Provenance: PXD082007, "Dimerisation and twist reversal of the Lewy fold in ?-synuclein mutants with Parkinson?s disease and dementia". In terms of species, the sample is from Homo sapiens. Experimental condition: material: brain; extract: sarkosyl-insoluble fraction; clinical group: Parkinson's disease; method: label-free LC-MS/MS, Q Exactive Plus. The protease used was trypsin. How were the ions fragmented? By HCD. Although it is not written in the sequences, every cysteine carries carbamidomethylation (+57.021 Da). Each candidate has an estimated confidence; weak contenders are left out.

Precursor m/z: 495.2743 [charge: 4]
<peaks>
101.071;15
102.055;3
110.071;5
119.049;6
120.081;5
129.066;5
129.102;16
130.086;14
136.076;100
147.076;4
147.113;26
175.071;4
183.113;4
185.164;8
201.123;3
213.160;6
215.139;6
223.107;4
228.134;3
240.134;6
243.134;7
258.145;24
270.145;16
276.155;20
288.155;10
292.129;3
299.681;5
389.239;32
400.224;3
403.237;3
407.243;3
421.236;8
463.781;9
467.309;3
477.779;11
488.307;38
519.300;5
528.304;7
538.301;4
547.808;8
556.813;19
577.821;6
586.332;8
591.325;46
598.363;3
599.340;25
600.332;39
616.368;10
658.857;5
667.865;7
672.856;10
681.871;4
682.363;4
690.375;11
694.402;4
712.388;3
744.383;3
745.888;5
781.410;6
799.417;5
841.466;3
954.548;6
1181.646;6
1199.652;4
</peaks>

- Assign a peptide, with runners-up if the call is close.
  SSLIHRFLTGSYQVLEK (confident, 99%)

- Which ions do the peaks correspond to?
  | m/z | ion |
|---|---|
| 147.113 | y1 |
| 276.155 | y2 |
| 389.239 | y3 |
| 488.307 | y4 |
| 616.368 | y5 |
| 175.071 | b2 |
| 288.155 | b3 |
| 538.301 | b5 |
| 694.402 | b6 |
| 841.466 | b7 |
| 421.236 | b7(2+) |
| 954.548 | b8 |
| 477.779 | b8(2+) |
| 528.304 | b9(2+) |
| 556.813 | b10(2+) |
| 1199.652 | b11 |
| 600.332 | b11(2+) |
| 745.888 | b13(2+) |
| 129.102 | y1-H2O |
| 130.086 | y1-NH3 |
| 258.145 | y2-H2O |
| 598.363 | y5-H2O |
| 599.340 | y5-NH3 |
| 299.681 | y5-H2O(2+) |
| 712.388 | y12-NH3(2+) |
| 270.145 | b3-H2O |
| 519.300 | b9-H2O(2+) |
| 547.808 | b10-H2O(2+) |
| 1181.646 | b11-H2O |
| 591.325 | b11-H2O(2+) |
| 672.856 | b12-H2O(2+) |
| 147.076 | a2 |
| 183.113 | internal SL-H2O |
| 185.164 | internal VL-CO |
| 201.123 | internal SL |
| 213.160 | internal VL |
| 215.139 | internal LT |
| 228.134 | internal QV |
| 243.134 | internal LE |
| 292.129 | internal YQ |
| 101.071 | imm(Q) |
| 102.055 | imm(E) |
| 110.071 | imm(H) |
| 120.081 | imm(F) |
| 136.076 | imm(Y) |